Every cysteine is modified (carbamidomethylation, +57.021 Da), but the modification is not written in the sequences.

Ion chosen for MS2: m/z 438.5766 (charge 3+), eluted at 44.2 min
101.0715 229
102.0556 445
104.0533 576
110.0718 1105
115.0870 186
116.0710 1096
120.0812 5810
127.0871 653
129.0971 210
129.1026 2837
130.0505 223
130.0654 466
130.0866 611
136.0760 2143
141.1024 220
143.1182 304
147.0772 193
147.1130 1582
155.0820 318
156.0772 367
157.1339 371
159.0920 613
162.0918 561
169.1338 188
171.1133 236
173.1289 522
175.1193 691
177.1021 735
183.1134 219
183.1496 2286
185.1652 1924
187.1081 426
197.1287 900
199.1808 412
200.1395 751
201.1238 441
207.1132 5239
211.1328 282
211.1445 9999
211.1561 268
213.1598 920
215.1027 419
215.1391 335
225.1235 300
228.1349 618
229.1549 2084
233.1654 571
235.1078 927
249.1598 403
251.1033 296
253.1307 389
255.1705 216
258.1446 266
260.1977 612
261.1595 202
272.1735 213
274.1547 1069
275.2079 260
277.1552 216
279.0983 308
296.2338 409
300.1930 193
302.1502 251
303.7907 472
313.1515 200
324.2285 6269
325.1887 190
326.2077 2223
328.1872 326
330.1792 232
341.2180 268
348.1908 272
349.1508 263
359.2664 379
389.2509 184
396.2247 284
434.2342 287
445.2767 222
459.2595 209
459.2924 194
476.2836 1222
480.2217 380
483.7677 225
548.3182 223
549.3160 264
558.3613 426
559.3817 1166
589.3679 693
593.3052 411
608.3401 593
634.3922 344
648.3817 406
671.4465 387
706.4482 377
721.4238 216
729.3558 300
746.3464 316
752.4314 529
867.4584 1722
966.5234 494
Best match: SLFVEYKVNSK (confidence 95%)
Mods: none | Elemental formula: C61H96N14O18 | Precursor error: +4.0 ppm | Matched intensity: 22% | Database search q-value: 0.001 | Source protein: Uncharacterized protein LOC116296305 (LOC116296305, A0A6P8I638) | Position in protein: 494-504 | Precursor neutral mass: 1312.708 Da | Residues the ladder does not order: S1-L2, V4-K7, N9-S10
Ion assignments: y1 147.11 | b2 201.12 | b3 348.19 | b7 867.46 | b7++ 434.23 | b8 966.52 | b8++ 483.77 | y1-H2O 129.10 | y1-NH3 130.09 | b2-H2O 183.11 | b3-H2O 330.18 | a2 173.13 | Imm-E 102.06 | Imm-F 120.08 | Imm-Y 136.08

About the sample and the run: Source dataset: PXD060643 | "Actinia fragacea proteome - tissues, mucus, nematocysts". Taxon: Actinia fragacea. The sample: extract: SDT buffer protein extract, trypsin digest. Proteolysis was carried out with trypsin. Instrument: Q Exactive HF; fragmentation: HCD.